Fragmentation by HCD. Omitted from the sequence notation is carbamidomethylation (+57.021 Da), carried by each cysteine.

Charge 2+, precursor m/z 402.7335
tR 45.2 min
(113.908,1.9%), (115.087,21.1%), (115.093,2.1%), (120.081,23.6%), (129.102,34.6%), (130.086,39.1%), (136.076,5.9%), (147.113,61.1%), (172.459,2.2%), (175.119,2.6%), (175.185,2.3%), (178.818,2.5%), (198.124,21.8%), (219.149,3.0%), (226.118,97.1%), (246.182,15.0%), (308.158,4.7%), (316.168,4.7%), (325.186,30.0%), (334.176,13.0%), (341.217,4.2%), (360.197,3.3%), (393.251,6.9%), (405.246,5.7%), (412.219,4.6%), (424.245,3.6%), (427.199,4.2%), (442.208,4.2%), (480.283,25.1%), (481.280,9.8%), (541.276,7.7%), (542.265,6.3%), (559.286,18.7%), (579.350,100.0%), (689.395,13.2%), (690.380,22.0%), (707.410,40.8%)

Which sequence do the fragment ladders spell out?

Precursor m/z = 402.7335, charge = 2+, neutral mass = 803.452 Da.

Reading from the C-terminal end, the y series starts at water plus a proton (19.018):
y1 147.113: +128.095 = K
y2 246.182: +99.069 = V
y3 393.251: +147.069 = F
y4 480.283: +87.032 = S
y5 579.350: +99.067 = V
y6 707.410: +128.060 = Q
Last y ion to MH+: 97.05 = P

b-ion ladder, read starting at the N-terminus, from a single proton (1.007):
b2 226.118: +225.111 = a gap (could be P + Q, in either order)
b3 325.186: +99.068 = V
b4 412.219: +87.033 = S
b5 559.286: +147.067 = F
The gap from the last b ion to the whole peptide (MH+, less water) is 227.16, which corresponds to a gap (could be K + V, in either order)

The spectrum is assigned to PQVSFVK, calculated mass 803.454 Da.

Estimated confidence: 0.99
Fragment matches:
120.081: immonium F
129.102: y1-H2O+
130.086: y1-NH3+
147.113: y1+
198.124: a2+
226.118: b2+
246.182: y2+
308.158: b3-NH3+
316.168: VSF-H2O internal
325.186: b3+
334.176: VSF internal
393.251: y3+
412.219: b4+
480.283: y4+
541.276: b5-H2O+
542.265: b5-NH3+
559.286: b5+
579.350: y5+
689.395: y6-H2O+
690.380: y6-NH3+
707.410: y6+